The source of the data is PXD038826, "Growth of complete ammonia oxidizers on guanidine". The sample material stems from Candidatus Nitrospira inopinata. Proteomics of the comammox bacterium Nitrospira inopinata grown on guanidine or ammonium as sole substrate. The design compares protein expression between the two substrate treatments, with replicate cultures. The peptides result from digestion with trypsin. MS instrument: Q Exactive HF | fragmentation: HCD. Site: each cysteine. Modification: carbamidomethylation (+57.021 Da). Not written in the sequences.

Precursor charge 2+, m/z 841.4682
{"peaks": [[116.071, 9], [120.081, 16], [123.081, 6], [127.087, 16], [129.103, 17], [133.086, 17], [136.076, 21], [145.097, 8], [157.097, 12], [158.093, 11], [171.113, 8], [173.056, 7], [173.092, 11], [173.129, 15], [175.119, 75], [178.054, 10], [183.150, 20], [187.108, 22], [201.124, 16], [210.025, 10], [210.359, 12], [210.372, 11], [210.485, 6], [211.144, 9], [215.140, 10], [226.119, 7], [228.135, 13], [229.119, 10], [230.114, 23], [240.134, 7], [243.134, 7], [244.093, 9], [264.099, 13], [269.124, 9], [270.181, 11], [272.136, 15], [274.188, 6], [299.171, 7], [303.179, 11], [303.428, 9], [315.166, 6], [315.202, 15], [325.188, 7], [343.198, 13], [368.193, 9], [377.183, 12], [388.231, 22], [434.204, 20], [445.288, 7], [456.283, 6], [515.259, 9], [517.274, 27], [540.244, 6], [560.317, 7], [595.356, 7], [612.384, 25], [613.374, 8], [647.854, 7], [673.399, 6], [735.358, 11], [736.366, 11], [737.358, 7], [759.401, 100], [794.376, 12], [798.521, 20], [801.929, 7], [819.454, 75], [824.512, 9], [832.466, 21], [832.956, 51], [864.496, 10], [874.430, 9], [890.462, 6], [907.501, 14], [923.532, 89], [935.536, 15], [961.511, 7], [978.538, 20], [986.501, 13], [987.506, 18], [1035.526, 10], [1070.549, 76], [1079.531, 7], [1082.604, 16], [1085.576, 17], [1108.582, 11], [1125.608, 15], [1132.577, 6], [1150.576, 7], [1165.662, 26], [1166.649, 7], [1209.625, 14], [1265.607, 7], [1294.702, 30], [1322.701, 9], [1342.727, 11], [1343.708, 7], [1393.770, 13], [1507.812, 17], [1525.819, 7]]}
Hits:
  TAGLLRPVDLEEVNR [0.99]
Formula: C72H124N22O24
Calculated monoisotopic mass: 1680.9159 Da
Bond coverage: 11 of 14
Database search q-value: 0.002
Organism: Candidatus Nitrospira
Neutral mass: 1680.922 Da
Residues whose order the peaks leave open: T1-A2, P7-V8, L10-E11
Labelled peaks:
145.097: a(2)
158.093: y(1)-NH3
171.113: int(GL)
173.092: b(2)
175.119: y(1)
201.124: int(DL-CO)
215.140: int(LE-CO)
229.119: int(DL)
230.114: b(3)
243.134: int(LE)
272.136: y(2)-NH3
315.202: a(4)
325.188: b(4)-H2O
343.198: b(4)
388.231: y(3)
456.283: b(5)
517.274: y(4)
595.356: b(6)-NH3
612.384: b(6)
647.854: b(12)(2+)
759.401: y(6)
832.466: precursor-H2O(2+)
832.956: precursor-NH3(2+)
874.430: y(7)
923.532: b(9)
1070.549: y(9)
1165.662: b(11)
1209.625: y(10)-NH3
1294.702: b(12)
1322.701: y(11)-NH3
1393.770: b(13)
1507.812: b(14)